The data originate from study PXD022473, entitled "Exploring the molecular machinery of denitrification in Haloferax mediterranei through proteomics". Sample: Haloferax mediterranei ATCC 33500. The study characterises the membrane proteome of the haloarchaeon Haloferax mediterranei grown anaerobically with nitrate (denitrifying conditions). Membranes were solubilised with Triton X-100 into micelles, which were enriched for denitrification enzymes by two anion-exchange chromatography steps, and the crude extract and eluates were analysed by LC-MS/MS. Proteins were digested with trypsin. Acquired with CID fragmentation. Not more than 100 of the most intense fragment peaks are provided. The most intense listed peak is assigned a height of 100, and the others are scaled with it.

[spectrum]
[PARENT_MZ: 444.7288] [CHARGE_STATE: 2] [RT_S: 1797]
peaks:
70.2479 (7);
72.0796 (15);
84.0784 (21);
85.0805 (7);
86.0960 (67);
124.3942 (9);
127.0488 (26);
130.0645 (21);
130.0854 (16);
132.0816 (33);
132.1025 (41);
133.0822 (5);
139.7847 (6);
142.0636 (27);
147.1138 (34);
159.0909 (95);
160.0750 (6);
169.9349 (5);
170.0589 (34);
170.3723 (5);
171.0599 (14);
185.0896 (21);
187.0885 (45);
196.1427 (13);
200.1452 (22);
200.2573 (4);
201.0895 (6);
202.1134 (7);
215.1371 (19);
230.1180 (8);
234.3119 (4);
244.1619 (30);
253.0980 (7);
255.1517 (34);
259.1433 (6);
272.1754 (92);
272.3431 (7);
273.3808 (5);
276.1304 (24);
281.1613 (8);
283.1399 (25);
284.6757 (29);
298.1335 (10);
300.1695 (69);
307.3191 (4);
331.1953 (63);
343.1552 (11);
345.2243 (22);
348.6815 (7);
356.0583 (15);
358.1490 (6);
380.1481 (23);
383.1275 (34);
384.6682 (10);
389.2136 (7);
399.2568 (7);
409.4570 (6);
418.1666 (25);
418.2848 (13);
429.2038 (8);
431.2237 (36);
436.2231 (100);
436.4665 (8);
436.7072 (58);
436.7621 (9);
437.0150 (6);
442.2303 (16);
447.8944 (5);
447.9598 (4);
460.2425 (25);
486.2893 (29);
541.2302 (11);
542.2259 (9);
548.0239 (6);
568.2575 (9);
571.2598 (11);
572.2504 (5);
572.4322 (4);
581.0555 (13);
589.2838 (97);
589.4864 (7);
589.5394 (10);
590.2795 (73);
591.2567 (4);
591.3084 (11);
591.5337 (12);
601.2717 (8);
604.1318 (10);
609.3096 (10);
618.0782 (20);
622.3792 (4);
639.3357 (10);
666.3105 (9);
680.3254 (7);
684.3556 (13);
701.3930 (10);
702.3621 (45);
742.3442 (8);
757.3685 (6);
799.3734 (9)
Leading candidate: WIEEPSK
How sure: 98%
Modifications: none
Precursor error: +4.7 ppm
Intensity explained: 32%
Bond coverage: 5 of 6
Protein match: NADH dehydrogenase, subunit N (Ubiquinone) (nuoN, I3R394)
Protein positions: 456-462
Species: Haloferax mediterranei
Peptide ends: one end was not made by the enzyme
Peak identities: imm. L/I 86.0960, y_1-NH3 130.0854, y_1 147.1138, imm. W 159.0909, a_2 272.1754, b_2 300.1695, y_3 331.1953, y_4-H2O 442.2303, y_4 460.2425, y_5-NH3 572.2504, y_5 589.2838, y_6-H2O 684.3556, y_6 702.3621, b_6 742.3442